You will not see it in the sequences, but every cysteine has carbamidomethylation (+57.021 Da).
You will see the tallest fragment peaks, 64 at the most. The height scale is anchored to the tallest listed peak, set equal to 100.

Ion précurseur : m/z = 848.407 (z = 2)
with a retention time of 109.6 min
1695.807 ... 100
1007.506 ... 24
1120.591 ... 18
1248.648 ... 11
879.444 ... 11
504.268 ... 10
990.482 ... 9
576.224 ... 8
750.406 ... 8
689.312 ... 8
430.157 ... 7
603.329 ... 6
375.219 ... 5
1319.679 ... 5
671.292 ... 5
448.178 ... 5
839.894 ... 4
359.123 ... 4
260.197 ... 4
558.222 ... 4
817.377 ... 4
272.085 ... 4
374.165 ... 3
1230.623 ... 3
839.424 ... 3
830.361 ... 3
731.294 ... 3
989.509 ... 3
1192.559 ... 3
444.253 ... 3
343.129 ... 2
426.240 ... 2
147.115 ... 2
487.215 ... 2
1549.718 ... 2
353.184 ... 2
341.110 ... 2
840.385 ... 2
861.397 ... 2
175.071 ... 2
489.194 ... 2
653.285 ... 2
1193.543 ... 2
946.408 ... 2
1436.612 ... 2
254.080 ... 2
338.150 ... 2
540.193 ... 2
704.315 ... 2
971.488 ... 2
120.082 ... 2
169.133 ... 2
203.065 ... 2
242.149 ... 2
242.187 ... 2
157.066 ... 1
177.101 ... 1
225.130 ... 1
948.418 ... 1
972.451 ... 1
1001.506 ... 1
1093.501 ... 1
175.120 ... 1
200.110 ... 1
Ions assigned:
147.115  y1 +K
260.197  y2 +L
375.219  y3 +D
504.268  y4 +E
603.329  y5 +V
750.406  y6 +F
879.444  y7 +E
1007.506  y8 +Q
1120.591  y9 +I
1248.648  y10 +Q
1319.679  y11 +A
203.065  b2 +SD
576.224  b6
689.312  b7 +I
817.377  b8 +Q
946.408  b9 +E
1093.501  b10 +F
1192.559  b11 +V
1436.612  b13 +ED
1549.718  b14 +L
242.187  y2-H2O
989.509  y8-H2O
990.482  y8-NH3
1230.623  y10-H2O
272.085  b3-H2O
359.123  b4-H2O
430.157  b5-H2O
558.222  b6-H2O
671.292  b7-H2O
175.071  a2
839.894  precursor-NH3^2
1695.807  precursor
242.149  internal QI
374.165  internal SSAQ
120.082  imm F
Rank 1: SDSSAQIQEFVEDLK (99%)
Modified residues: none
Chemical formula: C72H114N18O29
Matched intensity: 83%
Bonds covered: 12 of 14
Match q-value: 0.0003
Observed mass: 1694.799 Da
Specificity: one end was not made by the enzyme
Order taken from the database: S1-D2

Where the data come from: The study looks for phosphoproteins that act downstream of SnRK2 protein kinases in abscisic acid (ABA) signalling in the moss Physcomitrella patens. Phosphoproteomes of a SnRK2 quadruple knockout mutant were measured by label-free LC-MS/MS, presumably alongside wild type. The sample: organism: Physcomitrella patens. enzyme=trypsin. Instrument of acquisition: TripleTOF 5600.